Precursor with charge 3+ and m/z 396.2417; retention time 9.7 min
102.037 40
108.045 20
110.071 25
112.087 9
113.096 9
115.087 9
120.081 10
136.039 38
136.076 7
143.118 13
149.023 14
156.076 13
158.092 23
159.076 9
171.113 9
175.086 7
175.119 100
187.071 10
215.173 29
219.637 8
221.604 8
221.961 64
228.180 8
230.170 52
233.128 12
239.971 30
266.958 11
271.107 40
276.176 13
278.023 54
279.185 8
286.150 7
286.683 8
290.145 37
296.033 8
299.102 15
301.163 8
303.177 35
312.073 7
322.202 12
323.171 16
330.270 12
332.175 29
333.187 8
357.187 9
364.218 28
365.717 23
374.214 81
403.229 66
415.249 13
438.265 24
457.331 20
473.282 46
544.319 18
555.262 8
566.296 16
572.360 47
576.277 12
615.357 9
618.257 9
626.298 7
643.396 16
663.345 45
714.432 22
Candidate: K(tmt)VDAAVAGAR
Probability: 0.95
Could also be: none
PTMs: a TMT 6/10/11-plex tag on K1; Error: +0.0 ppm; Matched intensity: 37%; Backbone bonds with an ion: 7 of 9; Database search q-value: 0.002
Peak labels: 175.12 -> y1, 303.18 -> y3, 374.21 -> y4, 473.28 -> y5, 544.32 -> y6, 615.36 -> y7, 457.33 -> b2, 572.36 -> b3, 286.68 -> b3 2+, 643.40 -> b4, 322.20 -> b4 2+, 714.43 -> b5, 158.09 -> y1-NH3, 286.15 -> y3-NH3, 357.19 -> y4-NH3, 330.27 -> a1, 112.09 -> imm R-NH3, 230.17 -> whole tag

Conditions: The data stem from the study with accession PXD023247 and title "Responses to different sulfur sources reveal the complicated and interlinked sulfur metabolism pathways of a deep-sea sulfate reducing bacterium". The sample was sourced from Oceanidesulfovibrio marinus. The sample: run type: fraction series; strain: CS1; material: cells. Digestion enzyme: trypsin. MS/MS on Q Exactive Plus, fragmentation by HCD.